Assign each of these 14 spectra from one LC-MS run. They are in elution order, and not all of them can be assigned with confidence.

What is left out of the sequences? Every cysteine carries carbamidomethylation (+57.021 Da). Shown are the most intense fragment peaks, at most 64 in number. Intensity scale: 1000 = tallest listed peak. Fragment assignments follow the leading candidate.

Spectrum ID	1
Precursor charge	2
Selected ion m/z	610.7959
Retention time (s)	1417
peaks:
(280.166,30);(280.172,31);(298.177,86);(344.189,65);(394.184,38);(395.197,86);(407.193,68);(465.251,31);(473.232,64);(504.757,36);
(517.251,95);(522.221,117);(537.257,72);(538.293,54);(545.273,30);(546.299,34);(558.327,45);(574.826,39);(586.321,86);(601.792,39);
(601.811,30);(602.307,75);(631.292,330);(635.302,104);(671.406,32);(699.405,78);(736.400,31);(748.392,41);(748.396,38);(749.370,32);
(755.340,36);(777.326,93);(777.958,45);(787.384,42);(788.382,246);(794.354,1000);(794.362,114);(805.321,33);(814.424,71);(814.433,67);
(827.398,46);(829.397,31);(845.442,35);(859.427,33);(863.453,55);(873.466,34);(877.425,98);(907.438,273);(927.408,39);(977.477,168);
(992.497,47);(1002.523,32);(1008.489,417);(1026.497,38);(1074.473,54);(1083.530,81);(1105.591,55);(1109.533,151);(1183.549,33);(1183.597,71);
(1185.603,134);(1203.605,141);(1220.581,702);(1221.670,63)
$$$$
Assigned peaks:
y4: 465.25
y8: 827.40
y10 +AQ: 1026.50
y11 +G: 1083.53
b4: 394.18
b9++: 407.19
b10 +N: 927.41
b11 +F: 1074.47
y10-H2O: 1008.49
y10-H2O++: 504.76
precursor-H2O++: 601.79
precursor: 1220.58
Peptide candidates:
- HGAQSFGAGNFK (probable)
Formula: C54H77N17O16
Explained intensity: 24%
Bond coverage: 7 of 11
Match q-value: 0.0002
Order not shown by the fragments: A3-Q4, S5-A8

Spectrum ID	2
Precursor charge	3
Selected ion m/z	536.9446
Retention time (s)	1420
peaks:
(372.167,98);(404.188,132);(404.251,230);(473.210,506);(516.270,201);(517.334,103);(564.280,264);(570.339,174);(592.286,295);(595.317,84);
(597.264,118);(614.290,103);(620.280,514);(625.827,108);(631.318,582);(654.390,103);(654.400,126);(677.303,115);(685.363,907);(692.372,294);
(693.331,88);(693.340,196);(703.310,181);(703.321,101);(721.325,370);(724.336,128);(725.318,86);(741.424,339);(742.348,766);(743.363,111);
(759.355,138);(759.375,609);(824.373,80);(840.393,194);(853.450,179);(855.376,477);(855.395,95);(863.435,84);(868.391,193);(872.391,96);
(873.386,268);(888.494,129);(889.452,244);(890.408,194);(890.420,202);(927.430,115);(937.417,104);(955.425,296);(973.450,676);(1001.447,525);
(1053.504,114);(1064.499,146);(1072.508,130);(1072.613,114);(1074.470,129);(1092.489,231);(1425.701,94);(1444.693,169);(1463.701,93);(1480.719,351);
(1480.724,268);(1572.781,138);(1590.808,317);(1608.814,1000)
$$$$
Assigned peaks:
y3 +KEK: 404.25
y4 +I: 517.33
y5 +H: 654.39
y6 +S: 741.42
y7 +F: 888.49
y11++: 625.83
b5: 473.21
b6 +F: 620.28
b7 +T: 721.33
b8 +F: 868.39
b9 +S: 955.43
b10 +H: 1092.49
b7-H2O: 703.32
b9-H2O: 937.42
b10-H2O: 1074.47
b13-H2O: 1444.69
a6: 592.29
a7: 693.33
a8: 840.39
a9: 927.43
precursor: 1608.81
int. FSH: 372.17
Peptide candidates:
- RDSGGFTFSHIKEK (confident)
Formula: C71H109N21O22
Explained intensity: 35%
Bond coverage: 8 of 13
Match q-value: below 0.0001
Order not shown by the fragments: R1-S3, K12-K14

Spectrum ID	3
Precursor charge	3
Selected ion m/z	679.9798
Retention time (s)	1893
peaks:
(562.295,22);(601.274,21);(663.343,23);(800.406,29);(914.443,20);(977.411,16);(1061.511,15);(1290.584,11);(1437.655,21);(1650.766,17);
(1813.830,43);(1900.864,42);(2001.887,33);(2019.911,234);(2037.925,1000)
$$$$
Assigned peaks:
y5: 562.30
y6 +T: 663.34
y7 +H: 800.41
y8 +N: 914.44
y9 +F: 1061.51
y11 +ND: 1290.58
y12 +F: 1437.66
y14 +NV: 1650.77
y15 +Y: 1813.83
y16 +S: 1900.86
b5: 601.27
b8 +FND: 977.41
precursor: 2037.93
Peptide candidates:
- HSYNVFNDFNHTSQATR (confident)
Formula: C88H124N28O29
Explained intensity: 83%
Bond coverage: 10 of 16
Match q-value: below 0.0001
Order not shown by the fragments: N4-V5, N7-D8, S13-R17

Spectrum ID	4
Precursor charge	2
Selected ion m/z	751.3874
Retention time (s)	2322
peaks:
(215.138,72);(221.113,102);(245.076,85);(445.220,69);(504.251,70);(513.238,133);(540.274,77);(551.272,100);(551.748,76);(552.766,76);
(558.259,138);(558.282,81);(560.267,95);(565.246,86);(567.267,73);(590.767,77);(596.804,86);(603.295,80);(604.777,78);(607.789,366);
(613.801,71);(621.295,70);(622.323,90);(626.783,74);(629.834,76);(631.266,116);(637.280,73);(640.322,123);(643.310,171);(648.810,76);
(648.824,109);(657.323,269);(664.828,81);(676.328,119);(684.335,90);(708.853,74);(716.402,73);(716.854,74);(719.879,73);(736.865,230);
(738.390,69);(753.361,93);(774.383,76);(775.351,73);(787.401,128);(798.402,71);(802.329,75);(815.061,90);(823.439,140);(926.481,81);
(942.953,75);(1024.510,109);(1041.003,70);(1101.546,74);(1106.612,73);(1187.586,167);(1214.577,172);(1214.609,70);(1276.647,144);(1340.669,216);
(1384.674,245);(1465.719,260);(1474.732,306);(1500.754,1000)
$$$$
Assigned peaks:
y7: 787.40
b11: 1214.58
b11++: 607.79
b12++ +V: 657.32
b13 +A: 1384.67
y12-NH3++: 648.82
b12-NH3++: 648.81
Peptide candidates:
- TSLNDALRDNNVAV (probable)
Formula: C61H104N20O24
Explained intensity: 17%
Bond coverage: 4 of 13
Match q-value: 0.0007
Order not shown by the fragments: T1-L7, R8-N11

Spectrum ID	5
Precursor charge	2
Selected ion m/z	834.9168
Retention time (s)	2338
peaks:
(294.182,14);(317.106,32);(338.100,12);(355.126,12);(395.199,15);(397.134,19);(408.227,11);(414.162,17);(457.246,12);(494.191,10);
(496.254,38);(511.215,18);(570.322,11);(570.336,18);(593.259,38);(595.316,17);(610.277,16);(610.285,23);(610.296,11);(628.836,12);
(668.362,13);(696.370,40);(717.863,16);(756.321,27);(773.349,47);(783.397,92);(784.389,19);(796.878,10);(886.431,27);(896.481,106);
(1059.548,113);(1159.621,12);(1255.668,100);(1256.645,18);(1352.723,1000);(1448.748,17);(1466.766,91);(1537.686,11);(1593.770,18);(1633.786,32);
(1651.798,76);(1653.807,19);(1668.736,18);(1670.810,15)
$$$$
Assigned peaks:
y3 +YGR: 395.20
y4 +T: 496.25
y5 +V: 595.32
y6 +T: 696.37
y7 +S: 783.40
y8 +I: 896.48
y9 +Y: 1059.55
y11 +PV: 1255.67
y12 +P: 1352.72
y13 +N: 1466.77
b3 +SDN: 317.11
b4 +P: 414.16
b5 +P: 511.22
b6 +V: 610.29
b7 +Y: 773.35
b8 +I: 886.43
y13-H2O: 1448.75
b4-NH3: 397.13
b5-NH3: 494.19
b6-NH3: 593.26
b7-NH3: 756.32
int. PPV: 294.18
int. NPPV: 408.23
int. PPVY: 457.25
Peptide candidates:
- SDNPPVYISTVTYGR (confident)
Formula: C74H113N19O25
Explained intensity: 84%
Bond coverage: 11 of 14
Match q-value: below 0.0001
Order not shown by the fragments: S1-D2, Y13-R15

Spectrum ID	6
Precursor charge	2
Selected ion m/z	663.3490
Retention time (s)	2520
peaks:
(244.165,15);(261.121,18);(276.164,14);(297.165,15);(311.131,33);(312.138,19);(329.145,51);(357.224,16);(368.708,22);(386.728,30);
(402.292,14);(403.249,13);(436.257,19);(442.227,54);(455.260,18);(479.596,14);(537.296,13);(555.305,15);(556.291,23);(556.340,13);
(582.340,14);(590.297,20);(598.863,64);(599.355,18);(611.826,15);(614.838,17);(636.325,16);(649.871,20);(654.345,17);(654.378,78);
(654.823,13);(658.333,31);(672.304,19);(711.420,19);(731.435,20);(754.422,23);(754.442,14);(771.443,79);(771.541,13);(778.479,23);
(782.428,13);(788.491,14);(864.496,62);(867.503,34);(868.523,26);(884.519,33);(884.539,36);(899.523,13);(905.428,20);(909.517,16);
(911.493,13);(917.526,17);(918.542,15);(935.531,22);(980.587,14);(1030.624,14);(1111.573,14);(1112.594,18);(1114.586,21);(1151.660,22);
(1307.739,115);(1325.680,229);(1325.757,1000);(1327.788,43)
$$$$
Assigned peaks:
y4: 537.30
y7 +KLM: 909.52
y7++: 455.26
y9 +SD: 1111.57
y9++: 556.29
b6: 658.33
precursor-NH3++: 654.82
Peptide candidates:
- DVSDKLMNYLK (probable)
Formula: C58H96N14O19S
Explained intensity: 5%
Bond coverage: 4 of 10
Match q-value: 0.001
Order not shown by the fragments: D1-V2, S3-D4, K5-L6, N8-K11

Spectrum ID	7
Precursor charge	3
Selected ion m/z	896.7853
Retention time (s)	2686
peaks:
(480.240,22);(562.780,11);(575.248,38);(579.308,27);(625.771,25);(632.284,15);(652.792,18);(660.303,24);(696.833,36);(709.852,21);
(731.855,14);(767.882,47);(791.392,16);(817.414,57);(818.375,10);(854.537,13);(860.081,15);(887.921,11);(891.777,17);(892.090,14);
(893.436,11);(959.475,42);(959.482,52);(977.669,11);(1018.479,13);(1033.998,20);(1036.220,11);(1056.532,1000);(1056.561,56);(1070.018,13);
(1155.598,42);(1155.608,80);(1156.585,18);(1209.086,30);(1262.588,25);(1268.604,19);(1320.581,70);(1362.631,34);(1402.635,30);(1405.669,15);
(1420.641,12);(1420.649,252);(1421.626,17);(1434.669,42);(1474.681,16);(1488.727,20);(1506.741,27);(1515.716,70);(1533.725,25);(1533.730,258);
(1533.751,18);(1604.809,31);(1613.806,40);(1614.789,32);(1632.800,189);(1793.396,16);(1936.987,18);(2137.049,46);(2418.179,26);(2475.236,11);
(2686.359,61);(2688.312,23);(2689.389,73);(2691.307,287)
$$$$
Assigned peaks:
y7: 791.39
y9 +PA: 959.48
y9++: 480.24
y10 +P: 1056.53
y11 +V: 1155.60
y22++: 1209.09
b13: 1420.65
b14 +I: 1533.73
b15 +V: 1632.80
b13-H2O: 1402.64
b14-H2O: 1515.72
b15-H2O: 1614.79
a15: 1604.81
precursor: 2688.31
Peptide candidates:
- VATPVNWHDGEDVIVPPAVSTEEAR (probable)
Formula: C118H182N32O40
Explained intensity: 56%
Bond coverage: 6 of 24
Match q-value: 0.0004
Order not shown by the fragments: V1-T3, P4-V13, P17-A18, V19-R25

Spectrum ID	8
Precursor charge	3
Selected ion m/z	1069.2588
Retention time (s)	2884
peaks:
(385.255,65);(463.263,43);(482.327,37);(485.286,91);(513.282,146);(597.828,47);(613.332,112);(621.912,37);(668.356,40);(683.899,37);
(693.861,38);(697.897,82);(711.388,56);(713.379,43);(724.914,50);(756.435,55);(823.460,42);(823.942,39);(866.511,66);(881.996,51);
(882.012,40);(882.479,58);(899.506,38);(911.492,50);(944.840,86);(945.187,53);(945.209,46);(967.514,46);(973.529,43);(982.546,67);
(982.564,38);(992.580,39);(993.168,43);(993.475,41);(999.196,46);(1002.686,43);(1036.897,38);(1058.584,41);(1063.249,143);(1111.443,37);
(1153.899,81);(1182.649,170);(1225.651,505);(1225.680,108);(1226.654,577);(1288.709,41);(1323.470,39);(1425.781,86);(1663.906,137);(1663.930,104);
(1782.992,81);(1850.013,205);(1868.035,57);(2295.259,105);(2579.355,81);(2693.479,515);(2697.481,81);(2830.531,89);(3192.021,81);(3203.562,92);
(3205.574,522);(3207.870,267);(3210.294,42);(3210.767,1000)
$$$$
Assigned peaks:
y3 +PLR: 385.26
y6 +ENK: 756.44
y11: 1225.65
y11++: 613.33
y13 +SI: 1425.78
y13++: 713.38
y22: 2295.26
y26: 2693.48
y27 +H: 2830.53
b4: 513.28
b6 +PT: 711.39
b8 +SI: 911.49
b11 +ISA: 1182.65
b18: 1868.04
b25: 2579.36
b16-H2O: 1663.91
b17-H2O++: 882.00
b18-H2O: 1850.01
a4: 485.29
precursor-H2O+++: 1063.25
y11 13C: 1226.65
Peptide candidates:
- VLYHPTSIISAPITSTVSIPSDAVENKPLR (probable)
Formula: C144H237N37O45
Explained intensity: 46%
Bond coverage: 11 of 29
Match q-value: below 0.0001
Order not shown by the fragments: V1-Y3, P5-T6, S7-I8, I9-A11, P12-V17, P20-V24, N26-K27, P28-R30

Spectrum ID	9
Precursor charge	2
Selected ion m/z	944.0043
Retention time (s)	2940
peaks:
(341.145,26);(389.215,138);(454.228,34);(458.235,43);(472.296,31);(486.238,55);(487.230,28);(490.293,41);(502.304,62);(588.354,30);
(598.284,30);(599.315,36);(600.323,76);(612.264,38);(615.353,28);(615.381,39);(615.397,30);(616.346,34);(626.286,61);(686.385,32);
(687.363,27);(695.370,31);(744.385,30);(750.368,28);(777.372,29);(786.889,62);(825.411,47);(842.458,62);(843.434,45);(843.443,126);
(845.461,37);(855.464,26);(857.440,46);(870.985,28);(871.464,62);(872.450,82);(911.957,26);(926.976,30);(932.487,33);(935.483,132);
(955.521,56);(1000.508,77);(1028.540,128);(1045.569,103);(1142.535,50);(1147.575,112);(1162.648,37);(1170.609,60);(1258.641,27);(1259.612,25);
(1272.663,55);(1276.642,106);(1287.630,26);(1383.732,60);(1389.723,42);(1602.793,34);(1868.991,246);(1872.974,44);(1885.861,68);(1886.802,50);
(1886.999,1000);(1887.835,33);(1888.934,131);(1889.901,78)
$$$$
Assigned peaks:
y3 +KNQ: 389.22
y4 +L: 502.30
y8: 955.52
y10 +TN: 1170.61
b6: 616.35
b9 +TTN: 932.49
b10 +I: 1045.57
y7-NH3: 825.41
y15-H2O++: 842.46
y16-NH3++: 871.46
b5-NH3: 486.24
b6-NH3: 599.32
b10-NH3: 1028.54
a6: 588.35
precursor-NH3++: 935.48
precursor: 1887.00
int. PNE: 341.15
int. IPNE: 454.23
Peptide candidates:
- QGIGFITTNIPNELKNQ (probable)
Formula: C83H135N23O27
Explained intensity: 46%
Bond coverage: 6 of 16
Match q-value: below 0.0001
Order not shown by the fragments: Q1-I6, T8-N9, P11-E13, K15-Q17

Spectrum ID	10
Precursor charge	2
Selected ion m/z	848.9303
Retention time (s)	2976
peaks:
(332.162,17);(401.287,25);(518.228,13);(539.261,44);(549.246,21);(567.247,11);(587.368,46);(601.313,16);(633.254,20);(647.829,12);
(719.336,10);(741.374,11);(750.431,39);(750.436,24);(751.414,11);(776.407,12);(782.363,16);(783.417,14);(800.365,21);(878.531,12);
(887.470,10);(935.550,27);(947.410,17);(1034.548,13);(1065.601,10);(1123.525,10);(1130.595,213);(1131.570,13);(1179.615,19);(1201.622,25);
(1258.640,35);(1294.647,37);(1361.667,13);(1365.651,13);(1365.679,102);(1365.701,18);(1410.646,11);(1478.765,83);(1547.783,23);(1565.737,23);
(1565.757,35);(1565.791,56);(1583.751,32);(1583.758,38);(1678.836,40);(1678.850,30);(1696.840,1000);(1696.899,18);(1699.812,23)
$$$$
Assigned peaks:
y10: 1130.60
y11 +A: 1201.62
y11++: 601.31
y12 +G: 1258.64
b6: 567.25
b6-H2O: 549.25
Peptide candidates:
- GFSFGAPTELETEIAK (possible)

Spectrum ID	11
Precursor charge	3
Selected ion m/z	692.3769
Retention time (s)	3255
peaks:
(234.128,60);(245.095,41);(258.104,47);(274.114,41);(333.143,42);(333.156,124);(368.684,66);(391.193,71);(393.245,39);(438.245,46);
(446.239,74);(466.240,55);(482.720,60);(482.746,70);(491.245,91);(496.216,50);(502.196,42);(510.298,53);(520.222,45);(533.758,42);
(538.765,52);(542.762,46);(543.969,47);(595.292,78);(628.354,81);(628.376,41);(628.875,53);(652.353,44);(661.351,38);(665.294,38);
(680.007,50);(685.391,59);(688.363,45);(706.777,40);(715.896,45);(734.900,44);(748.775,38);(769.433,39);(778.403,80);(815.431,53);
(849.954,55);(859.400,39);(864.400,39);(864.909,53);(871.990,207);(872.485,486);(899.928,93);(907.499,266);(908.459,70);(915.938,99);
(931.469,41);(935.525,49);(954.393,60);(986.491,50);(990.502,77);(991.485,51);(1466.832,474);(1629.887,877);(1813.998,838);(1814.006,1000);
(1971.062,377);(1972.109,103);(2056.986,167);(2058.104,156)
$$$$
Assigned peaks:
y11++: 628.38
y12++ +N: 685.39
y13 +P: 1466.83
y14 +Y: 1629.89
y14++: 815.43
y15++ +I: 871.99
y16 +A: 1814.01
y16++: 907.50
b3 +NFA: 333.16
b4 +I: 446.24
b16++: 908.46
b2-NH3: 245.10
b9-H2O: 986.49
a2: 234.13
y11++ 13C: 628.88
Peptide candidates:
- NFAIYPNPSKDEVNILLK (probable)
Formula: C96H151N23O28
Explained intensity: 44%
Bond coverage: 7 of 17
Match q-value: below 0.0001
Order not shown by the fragments: N1-F2, P8-L16, L17-K18

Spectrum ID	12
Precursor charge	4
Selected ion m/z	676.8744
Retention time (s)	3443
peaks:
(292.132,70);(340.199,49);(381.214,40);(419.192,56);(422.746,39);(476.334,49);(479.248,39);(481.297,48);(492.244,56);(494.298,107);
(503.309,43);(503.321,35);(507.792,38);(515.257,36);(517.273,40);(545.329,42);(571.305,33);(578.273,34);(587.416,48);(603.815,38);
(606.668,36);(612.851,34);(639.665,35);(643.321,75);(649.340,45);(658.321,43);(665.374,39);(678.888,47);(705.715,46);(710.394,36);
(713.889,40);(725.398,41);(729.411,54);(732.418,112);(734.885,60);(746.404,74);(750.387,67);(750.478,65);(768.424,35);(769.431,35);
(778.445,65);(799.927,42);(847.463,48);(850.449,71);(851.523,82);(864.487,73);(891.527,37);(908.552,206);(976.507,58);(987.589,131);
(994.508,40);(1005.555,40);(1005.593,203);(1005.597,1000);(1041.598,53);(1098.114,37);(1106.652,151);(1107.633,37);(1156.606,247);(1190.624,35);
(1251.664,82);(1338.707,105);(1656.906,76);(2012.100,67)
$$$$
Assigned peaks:
y5: 587.42
y6 +Y: 750.48
y7 +T: 851.52
y8 +G: 908.55
y9 +P: 1005.60
y9++: 503.31
y10 +T: 1106.65
b4: 492.24
b10: 1156.61
b14++: 799.93
b15++ +T: 850.45
y8-NH3: 891.53
y9-H2O: 987.59
y9-H2O++: 494.30
y20-H2O++: 1098.11
b11-H2O: 1251.66
b12-H2O: 1338.71
int. YQ: 292.13
int. PNK: 340.20
int. PGTY: 419.19
Peptide candidates:
- SIYQPNKPIDISELTPGTYILTIK (probable)
Formula: C125H202N28O38
Explained intensity: 54%
Bond coverage: 8 of 23
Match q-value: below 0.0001
Order not shown by the fragments: S1-Q4, P5-D10, I11-L14, I20-K24

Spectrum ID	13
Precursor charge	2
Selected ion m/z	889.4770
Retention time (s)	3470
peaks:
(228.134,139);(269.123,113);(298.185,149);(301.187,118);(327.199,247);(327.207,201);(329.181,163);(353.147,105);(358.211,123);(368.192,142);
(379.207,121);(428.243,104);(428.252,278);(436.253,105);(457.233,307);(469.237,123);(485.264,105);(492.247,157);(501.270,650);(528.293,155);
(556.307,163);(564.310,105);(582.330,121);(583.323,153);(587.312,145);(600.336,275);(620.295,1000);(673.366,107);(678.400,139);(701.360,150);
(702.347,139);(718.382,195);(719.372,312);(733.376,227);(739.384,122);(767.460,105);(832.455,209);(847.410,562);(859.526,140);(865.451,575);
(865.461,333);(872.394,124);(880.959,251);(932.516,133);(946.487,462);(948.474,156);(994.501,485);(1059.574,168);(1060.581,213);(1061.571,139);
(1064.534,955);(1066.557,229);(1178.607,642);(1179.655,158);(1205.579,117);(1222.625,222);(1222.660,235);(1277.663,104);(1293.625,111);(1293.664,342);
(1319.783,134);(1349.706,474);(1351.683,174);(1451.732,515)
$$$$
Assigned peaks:
y6: 620.30
y7 +I: 733.38
y8 +N: 847.41
y9 +V: 946.49
y10 +L: 1059.57
y11 +Y: 1222.63
y12 +A: 1293.66
y14 +TG: 1451.73
b2 +NL: 228.13
b3 +V: 327.20
b4 +T: 428.25
b5 +G: 485.26
b6 +A: 556.31
b7 +Y: 719.37
b8 +L: 832.46
b7-H2O: 701.36
b7-NH3: 702.35
precursor-NH3++: 880.96
int. NIT: 329.18
y10 13C: 1060.58
Peptide candidates:
- NLVTGAYLVNITDEAGK (confident)
Formula: C78H128N20O27
Explained intensity: 38%
Bond coverage: 10 of 16
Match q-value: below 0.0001
Order not shown by the fragments: N1-L2, T12-K17

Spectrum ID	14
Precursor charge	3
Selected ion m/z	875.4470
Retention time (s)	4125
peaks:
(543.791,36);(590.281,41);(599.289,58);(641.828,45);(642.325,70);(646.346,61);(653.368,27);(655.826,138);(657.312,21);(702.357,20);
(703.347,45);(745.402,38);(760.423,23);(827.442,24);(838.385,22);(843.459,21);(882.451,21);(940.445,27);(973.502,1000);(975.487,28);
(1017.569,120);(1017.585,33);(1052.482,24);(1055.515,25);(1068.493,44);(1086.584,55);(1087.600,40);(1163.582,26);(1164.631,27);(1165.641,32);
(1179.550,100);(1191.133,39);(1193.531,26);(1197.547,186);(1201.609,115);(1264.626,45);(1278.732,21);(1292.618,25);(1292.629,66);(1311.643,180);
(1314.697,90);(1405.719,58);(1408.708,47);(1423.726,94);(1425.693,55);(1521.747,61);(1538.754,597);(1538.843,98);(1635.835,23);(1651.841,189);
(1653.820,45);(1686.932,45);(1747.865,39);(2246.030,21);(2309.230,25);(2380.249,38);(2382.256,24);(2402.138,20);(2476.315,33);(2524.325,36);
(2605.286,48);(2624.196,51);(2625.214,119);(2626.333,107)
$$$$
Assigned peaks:
y6: 646.35
y7 +V: 745.40
y9 +PM: 973.50
y10 +L: 1086.58
y10++: 543.79
y11 +D: 1201.61
y12 +L: 1314.70
y20: 2309.23
y21 +A: 2380.25
b10: 1197.55
b10++: 599.29
b11++ +I: 655.83
b12 +L: 1423.73
b13 +D: 1538.75
b14 +L: 1651.84
y14-NH3: 1538.84
b9-NH3: 1052.48
b10-H2O: 1179.55
b10-H2O++: 590.28
b11-H2O: 1292.63
b12-H2O: 1405.72
b12-H2O++: 703.35
b13-NH3: 1521.75
Peptide candidates:
- EDAFDIHIQQILDLPMVDAEAIK (probable)
Formula: C117H186N28O38S
Explained intensity: 65%
Bond coverage: 9 of 22
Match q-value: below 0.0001
Order not shown by the fragments: E1-D2, F4-Q10, P15-M16, D18-K23

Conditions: organism=Chryseobacterium nematophagum. The sample: material: culture supernatant (secreted proteins); genotype: wild type; time: overnight culture; extract: TCA precipitation. Proteolytic enzyme: trypsin. The instrument was timsTOF HT.